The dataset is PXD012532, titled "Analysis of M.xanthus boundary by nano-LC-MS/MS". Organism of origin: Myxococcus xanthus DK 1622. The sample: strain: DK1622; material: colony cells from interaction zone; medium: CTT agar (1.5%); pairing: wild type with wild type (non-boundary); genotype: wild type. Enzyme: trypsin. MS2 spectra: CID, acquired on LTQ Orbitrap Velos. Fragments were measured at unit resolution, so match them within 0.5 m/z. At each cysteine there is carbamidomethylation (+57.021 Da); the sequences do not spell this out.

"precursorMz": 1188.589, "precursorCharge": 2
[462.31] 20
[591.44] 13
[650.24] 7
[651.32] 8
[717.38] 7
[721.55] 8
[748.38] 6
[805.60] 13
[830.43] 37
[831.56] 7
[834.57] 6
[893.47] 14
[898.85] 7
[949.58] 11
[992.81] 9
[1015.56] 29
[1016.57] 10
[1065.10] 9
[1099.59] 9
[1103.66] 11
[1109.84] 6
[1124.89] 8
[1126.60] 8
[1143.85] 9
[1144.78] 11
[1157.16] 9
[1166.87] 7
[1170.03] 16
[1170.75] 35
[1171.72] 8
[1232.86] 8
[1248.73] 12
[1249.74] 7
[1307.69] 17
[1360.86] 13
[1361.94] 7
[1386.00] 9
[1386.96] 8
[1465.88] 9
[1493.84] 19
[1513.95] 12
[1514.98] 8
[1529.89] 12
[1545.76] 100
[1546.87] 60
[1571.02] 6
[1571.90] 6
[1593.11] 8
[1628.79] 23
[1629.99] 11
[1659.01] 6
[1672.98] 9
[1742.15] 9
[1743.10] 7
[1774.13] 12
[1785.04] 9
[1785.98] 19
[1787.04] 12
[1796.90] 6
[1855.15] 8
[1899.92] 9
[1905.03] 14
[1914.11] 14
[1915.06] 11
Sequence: MACSALIDKLEQPITLEPMSK at M+1 - likely; MACSALIDKLEQ(+0.98)PITLEPMSK - unlikely
Organism: Myxococcus xanthus
Fragment assignments, assuming the first:
[462.31] 20 [y4]
[591.44] 13 [y5]
[650.24] 7 [unassigned]
[651.32] 8 [unassigned]
[717.38] 7 [unassigned]
[721.55] 8 [unassigned]
[748.38] 6 [unassigned]
[805.60] 13 [y7]
[830.43] 37 [unassigned]
[831.56] 7 [unassigned]
[834.57] 6 [a8]
[893.47] 14 [unassigned]
[898.85] 7 [unassigned]
[949.58] 11 [unassigned]
[992.81] 9 [unassigned]
[1015.56] 29 [y9]
[1016.57] 10 [y9+i]
[1065.10] 9 [unassigned]
[1099.59] 9 [unassigned]
[1103.66] 11 [b10]
[1109.84] 6 [unassigned]
[1124.89] 8 [unassigned]
[1126.60] 8 [y10-NH3]
[1143.85] 9 [y10]
[1144.78] 11 [unassigned]
[1157.16] 9 [unassigned]
[1166.87] 7 [unassigned]
[1170.03] 16 [unassigned]
[1170.75] 35 [unassigned]
[1171.72] 8 [unassigned]
[1232.86] 8 [b11]
[1248.73] 12 [unassigned]
[1249.74] 7 [unassigned]
[1307.69] 17 [unassigned]
[1360.86] 13 [b12]
[1361.94] 7 [b12+i]
[1386.00] 9 [unassigned]
[1386.96] 8 [unassigned]
[1465.88] 9 [unassigned]
[1493.84] 19 [unassigned]
[1513.95] 12 [y13]
[1514.98] 8 [y13+i]
[1529.89] 12 [unassigned]
[1545.76] 100 [unassigned]
[1546.87] 60 [unassigned]
[1571.02] 6 [b14]
[1571.90] 6 [b14+i]
[1593.11] 8 [unassigned]
[1628.79] 23 [unassigned]
[1629.99] 11 [unassigned]
[1659.01] 6 [unassigned]
[1672.98] 9 [unassigned]
[1742.15] 9 [y15]
[1743.10] 7 [y15+i]
[1774.13] 12 [unassigned]
[1785.04] 9 [b16]
[1785.98] 19 [unassigned]
[1787.04] 12 [unassigned]
[1796.90] 6 [unassigned]
[1855.15] 8 [y16]
[1899.92] 9 [unassigned]
[1905.03] 14 [unassigned]
[1914.11] 14 [b17]
[1915.06] 11 [b17+i]